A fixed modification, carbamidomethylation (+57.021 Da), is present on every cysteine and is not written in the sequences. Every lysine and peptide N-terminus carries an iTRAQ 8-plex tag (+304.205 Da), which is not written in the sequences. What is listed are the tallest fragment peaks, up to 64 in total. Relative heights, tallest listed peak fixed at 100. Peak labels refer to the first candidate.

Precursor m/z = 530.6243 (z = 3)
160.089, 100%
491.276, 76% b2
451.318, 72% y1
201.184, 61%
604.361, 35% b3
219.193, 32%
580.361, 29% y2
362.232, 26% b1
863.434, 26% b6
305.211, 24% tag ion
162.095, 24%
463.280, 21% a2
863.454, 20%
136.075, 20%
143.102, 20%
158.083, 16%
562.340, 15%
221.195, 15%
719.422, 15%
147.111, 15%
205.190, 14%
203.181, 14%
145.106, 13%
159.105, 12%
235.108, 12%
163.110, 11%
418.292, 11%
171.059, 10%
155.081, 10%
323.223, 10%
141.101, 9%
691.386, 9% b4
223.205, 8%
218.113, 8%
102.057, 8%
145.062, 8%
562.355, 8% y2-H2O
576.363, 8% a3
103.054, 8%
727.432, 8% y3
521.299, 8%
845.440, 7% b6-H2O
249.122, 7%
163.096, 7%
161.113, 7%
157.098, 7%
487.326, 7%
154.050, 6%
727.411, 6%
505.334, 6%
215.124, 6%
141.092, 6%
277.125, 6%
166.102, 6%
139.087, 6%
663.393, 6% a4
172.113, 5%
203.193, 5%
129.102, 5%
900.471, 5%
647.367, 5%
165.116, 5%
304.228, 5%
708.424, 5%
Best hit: GELSGDFEK [99%]
Modified residues: only the fixed ones
Monoisotopic mass: 1588.8558 Da
Error: -3.0 ppm
Intensity explained: 35%
Backbone bonds with an ion: 7 of 8
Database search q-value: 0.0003
Order not fixed by the main ion series: G5-D6

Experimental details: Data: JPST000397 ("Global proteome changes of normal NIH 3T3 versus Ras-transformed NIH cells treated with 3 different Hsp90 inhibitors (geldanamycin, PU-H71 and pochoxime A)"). Organism of origin: Mus musculus. An isogenic pair of normal and Ras-transformed NIH-3T3 mouse fibroblasts was used to test how three chemically different Hsp90 inhibitors (geldanamycin, PU-H71, pochoxime A) change the proteome, and whether transformed cells are more sensitive. Cells were treated at IC25 doses or with DMSO for 24 h, and the eight conditions were multiplexed with iTRAQ 8-plex in three biological experiments, each fractionated before LC-MS/MS. Experimental condition: material: cultured fibroblast cells; time: 24 h treatment; medium: DMEM with 10% fetal bovine serum; mixed in run: normal NIH-3T3 and Ras-transformed NIH-3T3 cells treated with vehicle (DMSO), geldanamycin, PU-H71 or pochoxime A. The protein sample was treated with trypsin for digestion. Acquisition instrument: TripleTOF 5600.